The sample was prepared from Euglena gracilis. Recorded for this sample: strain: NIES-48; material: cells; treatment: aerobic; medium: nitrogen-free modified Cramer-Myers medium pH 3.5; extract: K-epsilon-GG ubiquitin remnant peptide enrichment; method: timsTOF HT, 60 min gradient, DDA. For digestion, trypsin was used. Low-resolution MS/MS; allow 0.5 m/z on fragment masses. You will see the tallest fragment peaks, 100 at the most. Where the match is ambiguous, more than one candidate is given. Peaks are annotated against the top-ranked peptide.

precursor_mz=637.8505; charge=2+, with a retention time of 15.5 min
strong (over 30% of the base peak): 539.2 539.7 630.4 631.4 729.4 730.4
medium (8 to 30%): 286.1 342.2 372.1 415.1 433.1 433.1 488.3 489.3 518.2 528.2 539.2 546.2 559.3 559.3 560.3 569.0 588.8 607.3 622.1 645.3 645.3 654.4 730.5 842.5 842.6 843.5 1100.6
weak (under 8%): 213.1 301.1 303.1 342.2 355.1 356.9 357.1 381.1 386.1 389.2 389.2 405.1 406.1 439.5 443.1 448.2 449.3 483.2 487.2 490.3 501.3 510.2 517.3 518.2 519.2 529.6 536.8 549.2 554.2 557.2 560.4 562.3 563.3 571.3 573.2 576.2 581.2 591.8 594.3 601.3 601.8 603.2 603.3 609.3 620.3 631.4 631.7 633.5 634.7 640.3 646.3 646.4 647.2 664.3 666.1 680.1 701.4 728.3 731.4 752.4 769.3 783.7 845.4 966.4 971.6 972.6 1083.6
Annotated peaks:
y2 +K[GG]K: 389.2
y3 +V: 488.3
y4 +A: 559.3
y5 +A: 630.4
y6 +V: 729.4
y7 +I: 842.5
y8 +E: 971.6
y9 +E: 1100.6
b4: 433.1
b5 +I: 546.2
b6 +V: 645.3
y2-NH3: 372.1
y9-NH3: 1083.6
b3-H2O: 286.1
b4-H2O: 415.1
b5-H2O: 528.2
b8-H2O: 769.3
a4: 405.1
a5: 518.2
y5+i: 631.4
Assignment: SSEEIVAAVK[GG]K
Conf.: probable, 95%
Mods: a diglycine remnant of ubiquitin on K10 | Elemental formula: C54H95N15O20 | Theoretical neutral mass: 1273.6878 Da | Precursor mass error: -1.0 ppm | Matched intensity: 37% | Bonds covered: 8 of 10 | Measured neutral mass: 1273.686 Da